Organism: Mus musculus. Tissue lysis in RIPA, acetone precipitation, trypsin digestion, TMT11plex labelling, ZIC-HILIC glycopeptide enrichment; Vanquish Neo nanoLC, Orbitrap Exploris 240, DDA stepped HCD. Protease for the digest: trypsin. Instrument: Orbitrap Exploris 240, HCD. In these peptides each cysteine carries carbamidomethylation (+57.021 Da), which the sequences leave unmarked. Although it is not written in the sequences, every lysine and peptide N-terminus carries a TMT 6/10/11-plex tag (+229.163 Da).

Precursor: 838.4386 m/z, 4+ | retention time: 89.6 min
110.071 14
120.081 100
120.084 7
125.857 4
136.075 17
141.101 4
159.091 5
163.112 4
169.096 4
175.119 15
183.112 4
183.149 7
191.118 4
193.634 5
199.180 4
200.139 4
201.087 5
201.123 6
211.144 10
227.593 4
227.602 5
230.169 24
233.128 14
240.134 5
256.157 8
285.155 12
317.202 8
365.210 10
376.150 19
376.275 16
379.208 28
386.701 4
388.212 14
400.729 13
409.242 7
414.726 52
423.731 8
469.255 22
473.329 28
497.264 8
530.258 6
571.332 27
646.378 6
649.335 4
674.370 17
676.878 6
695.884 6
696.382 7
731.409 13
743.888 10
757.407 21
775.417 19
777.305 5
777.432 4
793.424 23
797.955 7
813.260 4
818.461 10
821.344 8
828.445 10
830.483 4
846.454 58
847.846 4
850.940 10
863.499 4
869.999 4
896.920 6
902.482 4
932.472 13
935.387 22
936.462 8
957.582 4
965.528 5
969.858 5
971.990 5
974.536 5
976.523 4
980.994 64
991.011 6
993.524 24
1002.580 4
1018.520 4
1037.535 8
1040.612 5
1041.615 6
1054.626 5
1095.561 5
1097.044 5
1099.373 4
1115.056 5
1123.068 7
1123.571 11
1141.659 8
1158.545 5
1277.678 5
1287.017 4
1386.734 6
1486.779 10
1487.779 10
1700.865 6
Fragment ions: 120.081 immonium F; 136.075 immonium Y; 175.119 y1; 183.112 internal-VT-H2O; 183.149 internal-LP-CO; 201.123 internal-VT; 211.144 internal-LP; 230.169 whole tag; 285.155 internal-LGN; 317.202 b1; 376.150 internal-PYD; 469.255 y3; 530.258 internal-PPYTA; 571.332 y7^2; 646.378 a4; 674.370 b4; 743.888 y10^2; 757.407 b5-H2O; 775.417 b5; 793.424 y11^2; 818.461 a6; 828.445 b6-H2O; 846.454 b6; 850.940 y12^2; 932.472 y13^2; 965.528 a7; 971.990 y14-H2O^2; 980.994 y14^2; 993.524 b7; 1037.535 y15^2; 1054.626 y6; 1123.068 y17^2; 1123.571 y17^2 isotope; 1141.659 y7; 1277.678 b10; 1486.779 y10; 1487.779 y10 isotope; 1700.865 y12
Candidates:
1. SPPYTAFLGNLPYDVTEDSIKDFFR, firm
Modified residues: only the fixed ones; Chemical formula: C151[13C]8H234N32[15N]2O45; Precursor mass error: -0.7 ppm; Intensity explained: 57%; Protein's organism: Mus musculus